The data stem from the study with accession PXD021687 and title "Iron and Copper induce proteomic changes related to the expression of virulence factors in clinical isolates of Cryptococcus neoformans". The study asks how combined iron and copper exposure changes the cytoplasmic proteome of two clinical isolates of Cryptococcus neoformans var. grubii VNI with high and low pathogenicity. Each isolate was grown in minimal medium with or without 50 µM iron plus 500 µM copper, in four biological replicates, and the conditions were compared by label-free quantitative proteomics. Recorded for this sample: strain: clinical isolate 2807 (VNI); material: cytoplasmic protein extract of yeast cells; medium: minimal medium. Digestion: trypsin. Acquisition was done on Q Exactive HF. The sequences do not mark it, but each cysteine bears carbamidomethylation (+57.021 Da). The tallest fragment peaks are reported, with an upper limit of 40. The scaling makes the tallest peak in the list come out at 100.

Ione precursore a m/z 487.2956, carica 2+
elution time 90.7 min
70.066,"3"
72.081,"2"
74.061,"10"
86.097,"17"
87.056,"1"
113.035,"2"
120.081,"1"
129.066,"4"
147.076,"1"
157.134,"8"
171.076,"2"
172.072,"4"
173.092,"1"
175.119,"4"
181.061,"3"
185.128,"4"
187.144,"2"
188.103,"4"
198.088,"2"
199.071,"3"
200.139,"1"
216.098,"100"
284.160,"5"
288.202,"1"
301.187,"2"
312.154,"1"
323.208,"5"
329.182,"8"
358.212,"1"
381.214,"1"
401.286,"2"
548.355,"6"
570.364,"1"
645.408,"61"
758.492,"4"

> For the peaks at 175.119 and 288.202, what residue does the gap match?
Observed difference: 113.083. Matching residue: leucine or isoleucine (L/I). Residue mass: 113.084.

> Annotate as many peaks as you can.
175.119: y1; 288.202: y2; 401.286: y3; 548.355: y4; 645.408: y5; 323.208: y5 2+; 758.492: y6; 216.098: b2; 329.182: b3; 198.088: b2-H2O; 199.071: b2-NH3; 312.154: b3-NH3; 74.061: a1; 188.103: a2; 301.187: a3; 358.212: internal IPF; 70.066: P immonium; 86.097: L/I immonium; 87.056: N immonium; 120.081: F immonium

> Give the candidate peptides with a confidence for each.
TNIPFLIR, very strong